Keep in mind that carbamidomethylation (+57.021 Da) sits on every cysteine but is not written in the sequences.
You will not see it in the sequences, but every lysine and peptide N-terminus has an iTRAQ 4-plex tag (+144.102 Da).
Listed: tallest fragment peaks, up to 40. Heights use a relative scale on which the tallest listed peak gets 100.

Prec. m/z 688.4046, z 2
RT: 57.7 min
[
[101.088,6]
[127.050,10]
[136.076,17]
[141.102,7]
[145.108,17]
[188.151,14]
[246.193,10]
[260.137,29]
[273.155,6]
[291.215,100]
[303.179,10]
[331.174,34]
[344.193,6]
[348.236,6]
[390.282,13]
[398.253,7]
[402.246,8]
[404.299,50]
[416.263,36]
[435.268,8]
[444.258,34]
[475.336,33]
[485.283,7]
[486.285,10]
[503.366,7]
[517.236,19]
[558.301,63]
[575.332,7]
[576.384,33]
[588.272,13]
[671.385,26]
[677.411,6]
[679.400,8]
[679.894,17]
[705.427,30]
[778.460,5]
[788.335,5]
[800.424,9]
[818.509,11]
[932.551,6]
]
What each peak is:
mz,ion
291.22,y1
404.30,y2
475.34,y3
576.38,y4
705.43,y5
818.51,y6
932.55,y7
260.14,b1
331.17,b2
444.26,b3
558.30,b4
671.39,b5
800.42,b6
303.18,a2
416.26,a3
679.40,prec-H2O(2+)
679.89,prec-NH3(2+)
145.11,intact tag
Proposed sequence: DALNIETAIK, 99%
Elemental formula: C55[13C]6H106N14[15N]2O19
Precursor error: -1.1 ppm
Bond coverage: 9 of 9
Precursor neutral mass: 1374.795 Da
Residues the ladder does not order: none

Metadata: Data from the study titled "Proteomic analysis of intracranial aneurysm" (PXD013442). Species of origin: Homo sapiens. Conditions of this sample: material: brain vessel tissue; groups in itraq mix: control and three intracranial aneurysm subgroups (pooled). Protease used: trypsin. Tandem mass spectra were obtained on LTQ Orbitrap by means of HCD fragmentation.